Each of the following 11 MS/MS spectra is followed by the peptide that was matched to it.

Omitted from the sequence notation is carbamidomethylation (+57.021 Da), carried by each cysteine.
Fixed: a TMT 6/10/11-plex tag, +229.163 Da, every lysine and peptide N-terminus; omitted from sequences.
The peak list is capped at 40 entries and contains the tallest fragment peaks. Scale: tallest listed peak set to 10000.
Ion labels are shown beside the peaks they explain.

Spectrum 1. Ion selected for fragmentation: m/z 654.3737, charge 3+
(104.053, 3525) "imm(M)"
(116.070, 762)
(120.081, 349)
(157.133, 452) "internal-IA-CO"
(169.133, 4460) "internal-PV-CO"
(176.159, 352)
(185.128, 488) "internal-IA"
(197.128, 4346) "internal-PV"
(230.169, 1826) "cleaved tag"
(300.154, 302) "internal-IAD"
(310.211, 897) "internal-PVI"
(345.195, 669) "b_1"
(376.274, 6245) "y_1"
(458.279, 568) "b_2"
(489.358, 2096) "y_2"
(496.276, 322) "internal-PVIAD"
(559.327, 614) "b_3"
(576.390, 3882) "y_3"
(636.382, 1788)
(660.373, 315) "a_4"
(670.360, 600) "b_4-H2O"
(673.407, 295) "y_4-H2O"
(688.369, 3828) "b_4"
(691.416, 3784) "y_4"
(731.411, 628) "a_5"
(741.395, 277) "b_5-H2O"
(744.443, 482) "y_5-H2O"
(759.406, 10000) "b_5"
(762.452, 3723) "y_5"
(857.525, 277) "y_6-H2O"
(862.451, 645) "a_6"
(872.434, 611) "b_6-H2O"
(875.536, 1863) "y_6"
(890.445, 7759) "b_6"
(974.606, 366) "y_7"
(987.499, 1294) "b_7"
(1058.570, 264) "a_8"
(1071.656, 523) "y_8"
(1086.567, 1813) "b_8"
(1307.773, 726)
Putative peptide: DLTEAMPVIADSIK, probability 0.99

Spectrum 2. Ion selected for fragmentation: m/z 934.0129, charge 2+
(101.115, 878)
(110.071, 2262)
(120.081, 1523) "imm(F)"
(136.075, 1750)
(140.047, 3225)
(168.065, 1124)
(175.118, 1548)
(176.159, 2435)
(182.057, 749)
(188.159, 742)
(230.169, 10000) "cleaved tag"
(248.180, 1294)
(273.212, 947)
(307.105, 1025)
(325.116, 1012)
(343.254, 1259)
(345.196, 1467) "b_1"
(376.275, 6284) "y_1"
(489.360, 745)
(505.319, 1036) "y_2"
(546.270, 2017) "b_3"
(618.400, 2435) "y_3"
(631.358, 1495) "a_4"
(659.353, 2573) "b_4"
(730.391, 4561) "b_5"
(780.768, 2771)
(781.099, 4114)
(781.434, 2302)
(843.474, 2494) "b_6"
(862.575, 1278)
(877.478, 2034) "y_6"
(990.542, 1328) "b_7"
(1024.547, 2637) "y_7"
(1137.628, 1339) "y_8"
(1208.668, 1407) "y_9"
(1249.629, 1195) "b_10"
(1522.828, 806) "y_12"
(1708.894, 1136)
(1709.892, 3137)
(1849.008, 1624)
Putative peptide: DSNLALFGSDLEK, probability 0.99

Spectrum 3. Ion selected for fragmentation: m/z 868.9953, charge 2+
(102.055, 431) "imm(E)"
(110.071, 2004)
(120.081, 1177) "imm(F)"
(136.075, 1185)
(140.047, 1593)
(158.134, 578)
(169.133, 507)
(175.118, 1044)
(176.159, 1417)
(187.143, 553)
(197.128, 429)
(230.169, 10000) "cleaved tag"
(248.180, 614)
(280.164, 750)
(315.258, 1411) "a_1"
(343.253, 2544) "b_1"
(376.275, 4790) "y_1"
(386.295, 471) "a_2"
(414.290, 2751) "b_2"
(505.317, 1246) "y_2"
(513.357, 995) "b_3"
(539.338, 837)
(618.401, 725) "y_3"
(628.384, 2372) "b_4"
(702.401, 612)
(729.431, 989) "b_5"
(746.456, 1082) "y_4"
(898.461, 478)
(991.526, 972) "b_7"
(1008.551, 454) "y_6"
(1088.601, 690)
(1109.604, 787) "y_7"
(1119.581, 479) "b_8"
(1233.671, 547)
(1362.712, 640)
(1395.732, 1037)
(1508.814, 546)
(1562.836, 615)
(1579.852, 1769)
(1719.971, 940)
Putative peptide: LAVDTFDQLEK, probability 0.99

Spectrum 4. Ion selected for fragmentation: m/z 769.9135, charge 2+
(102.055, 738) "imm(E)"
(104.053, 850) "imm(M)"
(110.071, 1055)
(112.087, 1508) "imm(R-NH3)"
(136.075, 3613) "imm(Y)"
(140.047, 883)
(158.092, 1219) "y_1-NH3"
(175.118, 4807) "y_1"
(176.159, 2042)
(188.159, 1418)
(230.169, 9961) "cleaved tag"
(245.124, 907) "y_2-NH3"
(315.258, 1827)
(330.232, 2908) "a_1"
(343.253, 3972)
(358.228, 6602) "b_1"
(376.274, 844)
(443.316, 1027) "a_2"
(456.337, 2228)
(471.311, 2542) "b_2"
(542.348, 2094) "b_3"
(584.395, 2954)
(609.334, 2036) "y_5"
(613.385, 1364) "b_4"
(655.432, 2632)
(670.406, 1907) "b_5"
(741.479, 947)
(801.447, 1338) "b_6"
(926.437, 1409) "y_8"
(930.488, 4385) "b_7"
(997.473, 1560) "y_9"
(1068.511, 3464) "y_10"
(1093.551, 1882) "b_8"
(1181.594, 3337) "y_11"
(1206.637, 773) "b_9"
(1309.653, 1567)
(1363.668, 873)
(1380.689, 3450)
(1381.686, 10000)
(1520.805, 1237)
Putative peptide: QIAAGMEYLASR, probability 0.99

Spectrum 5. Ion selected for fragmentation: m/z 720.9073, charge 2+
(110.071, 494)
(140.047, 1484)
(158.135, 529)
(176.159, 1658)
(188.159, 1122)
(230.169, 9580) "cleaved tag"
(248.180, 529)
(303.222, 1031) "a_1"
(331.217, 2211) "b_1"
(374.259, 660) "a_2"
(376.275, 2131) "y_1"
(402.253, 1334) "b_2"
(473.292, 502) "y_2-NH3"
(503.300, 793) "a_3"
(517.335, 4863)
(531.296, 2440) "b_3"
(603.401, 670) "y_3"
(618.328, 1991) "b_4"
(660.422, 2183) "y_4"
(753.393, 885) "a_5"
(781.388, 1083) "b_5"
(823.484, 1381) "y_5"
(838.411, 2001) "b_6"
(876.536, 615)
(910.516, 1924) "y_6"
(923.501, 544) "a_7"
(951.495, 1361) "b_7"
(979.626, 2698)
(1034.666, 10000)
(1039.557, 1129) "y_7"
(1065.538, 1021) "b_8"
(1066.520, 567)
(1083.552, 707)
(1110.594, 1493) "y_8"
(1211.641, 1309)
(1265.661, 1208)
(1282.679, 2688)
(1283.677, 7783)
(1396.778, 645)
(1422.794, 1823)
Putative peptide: TAESYGINK, probability 0.99

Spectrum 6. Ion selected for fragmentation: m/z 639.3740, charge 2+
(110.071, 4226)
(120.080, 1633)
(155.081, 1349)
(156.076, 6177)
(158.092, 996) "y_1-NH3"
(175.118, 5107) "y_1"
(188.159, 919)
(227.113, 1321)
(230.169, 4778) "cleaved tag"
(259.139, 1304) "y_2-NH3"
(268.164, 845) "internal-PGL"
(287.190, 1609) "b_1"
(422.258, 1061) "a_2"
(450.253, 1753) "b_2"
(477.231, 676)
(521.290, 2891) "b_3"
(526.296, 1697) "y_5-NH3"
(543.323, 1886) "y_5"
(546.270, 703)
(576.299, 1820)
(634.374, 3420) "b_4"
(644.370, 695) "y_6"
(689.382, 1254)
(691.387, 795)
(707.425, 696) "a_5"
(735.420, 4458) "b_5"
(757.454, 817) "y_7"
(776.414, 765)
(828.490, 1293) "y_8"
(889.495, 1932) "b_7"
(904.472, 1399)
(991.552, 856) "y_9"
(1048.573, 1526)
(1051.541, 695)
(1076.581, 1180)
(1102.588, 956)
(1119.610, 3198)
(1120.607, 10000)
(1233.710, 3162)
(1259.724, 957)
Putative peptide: GYALTPGLTR, probability 0.99

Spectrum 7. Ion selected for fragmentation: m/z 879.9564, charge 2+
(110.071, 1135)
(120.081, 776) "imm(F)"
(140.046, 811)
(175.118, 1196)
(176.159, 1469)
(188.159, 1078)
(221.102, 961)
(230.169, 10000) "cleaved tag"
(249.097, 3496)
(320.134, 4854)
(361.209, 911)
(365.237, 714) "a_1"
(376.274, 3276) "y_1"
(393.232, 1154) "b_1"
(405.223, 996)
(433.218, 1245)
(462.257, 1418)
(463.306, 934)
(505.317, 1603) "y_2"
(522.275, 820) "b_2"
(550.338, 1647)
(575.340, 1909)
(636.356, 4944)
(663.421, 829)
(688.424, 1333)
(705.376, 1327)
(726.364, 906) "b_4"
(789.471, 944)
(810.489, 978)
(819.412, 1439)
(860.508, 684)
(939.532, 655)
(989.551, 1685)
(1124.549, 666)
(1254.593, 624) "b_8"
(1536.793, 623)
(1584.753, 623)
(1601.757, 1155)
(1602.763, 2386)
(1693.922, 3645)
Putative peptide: YEGFWINDEK, probability 0.90

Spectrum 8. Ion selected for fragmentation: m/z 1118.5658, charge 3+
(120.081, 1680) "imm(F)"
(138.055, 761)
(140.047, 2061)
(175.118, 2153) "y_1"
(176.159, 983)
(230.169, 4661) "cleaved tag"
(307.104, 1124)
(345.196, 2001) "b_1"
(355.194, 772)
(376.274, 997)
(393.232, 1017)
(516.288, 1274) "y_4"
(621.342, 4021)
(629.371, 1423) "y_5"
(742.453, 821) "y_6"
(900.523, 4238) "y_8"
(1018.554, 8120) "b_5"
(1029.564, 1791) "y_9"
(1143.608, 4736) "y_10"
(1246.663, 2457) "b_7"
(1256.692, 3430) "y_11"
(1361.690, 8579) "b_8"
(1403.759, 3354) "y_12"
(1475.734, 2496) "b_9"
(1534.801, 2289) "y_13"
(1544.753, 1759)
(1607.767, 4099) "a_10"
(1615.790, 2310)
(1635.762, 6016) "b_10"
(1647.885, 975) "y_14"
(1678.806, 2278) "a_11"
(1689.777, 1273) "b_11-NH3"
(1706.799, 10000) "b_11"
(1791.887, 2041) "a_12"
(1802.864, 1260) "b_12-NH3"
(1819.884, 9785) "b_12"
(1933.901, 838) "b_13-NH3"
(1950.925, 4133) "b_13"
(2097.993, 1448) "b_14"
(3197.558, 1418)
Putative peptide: DSNKDVEDNCALMFLNEGTLLNNLR, probability 0.99

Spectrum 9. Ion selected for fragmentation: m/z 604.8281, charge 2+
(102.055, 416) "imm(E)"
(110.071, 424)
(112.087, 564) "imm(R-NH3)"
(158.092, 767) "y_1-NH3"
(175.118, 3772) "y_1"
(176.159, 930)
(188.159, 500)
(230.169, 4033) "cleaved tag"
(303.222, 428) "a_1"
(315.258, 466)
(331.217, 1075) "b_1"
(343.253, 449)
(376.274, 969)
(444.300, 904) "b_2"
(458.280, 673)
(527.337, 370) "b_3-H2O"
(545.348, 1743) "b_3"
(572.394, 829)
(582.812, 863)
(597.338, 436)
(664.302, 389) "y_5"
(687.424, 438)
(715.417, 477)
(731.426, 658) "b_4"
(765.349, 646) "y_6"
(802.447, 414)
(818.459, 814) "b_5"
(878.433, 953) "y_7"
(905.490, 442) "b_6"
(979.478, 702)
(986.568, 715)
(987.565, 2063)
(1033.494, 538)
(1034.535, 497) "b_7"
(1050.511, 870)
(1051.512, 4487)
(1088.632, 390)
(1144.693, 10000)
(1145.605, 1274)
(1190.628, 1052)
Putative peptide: TLTWSSER, probability 0.99

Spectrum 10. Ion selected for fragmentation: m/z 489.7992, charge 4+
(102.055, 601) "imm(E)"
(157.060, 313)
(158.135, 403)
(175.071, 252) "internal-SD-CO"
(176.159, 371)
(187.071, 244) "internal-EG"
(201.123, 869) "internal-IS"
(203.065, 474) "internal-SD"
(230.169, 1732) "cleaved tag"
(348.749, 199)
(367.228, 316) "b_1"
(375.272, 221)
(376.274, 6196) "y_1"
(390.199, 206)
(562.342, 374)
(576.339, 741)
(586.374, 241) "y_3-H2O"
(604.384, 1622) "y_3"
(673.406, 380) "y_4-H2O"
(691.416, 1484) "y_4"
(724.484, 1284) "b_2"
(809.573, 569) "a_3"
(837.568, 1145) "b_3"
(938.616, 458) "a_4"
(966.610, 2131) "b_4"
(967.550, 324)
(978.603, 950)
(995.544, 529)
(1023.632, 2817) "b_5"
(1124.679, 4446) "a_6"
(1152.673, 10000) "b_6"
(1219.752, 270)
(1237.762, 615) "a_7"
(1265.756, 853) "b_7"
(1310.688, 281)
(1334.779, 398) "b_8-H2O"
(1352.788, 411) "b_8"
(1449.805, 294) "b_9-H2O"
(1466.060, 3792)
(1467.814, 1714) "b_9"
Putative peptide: HKLEGEISDLK, probability 0.99

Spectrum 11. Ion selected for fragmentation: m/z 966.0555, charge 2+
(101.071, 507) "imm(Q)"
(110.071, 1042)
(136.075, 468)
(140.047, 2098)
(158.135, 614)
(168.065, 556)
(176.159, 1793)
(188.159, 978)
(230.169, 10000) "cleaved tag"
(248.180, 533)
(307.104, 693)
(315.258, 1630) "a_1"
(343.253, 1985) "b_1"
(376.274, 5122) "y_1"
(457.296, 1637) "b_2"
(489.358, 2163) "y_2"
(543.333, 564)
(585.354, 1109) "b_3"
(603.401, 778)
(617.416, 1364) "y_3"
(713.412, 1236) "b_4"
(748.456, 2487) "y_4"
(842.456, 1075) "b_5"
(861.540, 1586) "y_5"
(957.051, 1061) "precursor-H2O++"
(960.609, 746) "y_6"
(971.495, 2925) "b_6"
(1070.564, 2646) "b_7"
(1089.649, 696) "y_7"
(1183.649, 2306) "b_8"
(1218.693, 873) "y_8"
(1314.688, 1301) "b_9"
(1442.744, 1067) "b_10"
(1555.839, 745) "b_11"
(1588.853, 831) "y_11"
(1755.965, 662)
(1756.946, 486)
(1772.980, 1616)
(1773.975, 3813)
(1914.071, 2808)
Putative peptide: LNQQEEVIMQLK, probability 0.99

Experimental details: Source organism: Nematostella vectensis. Peptides were generated by digestion with trypsin. Instrument for these spectra: Q Exactive.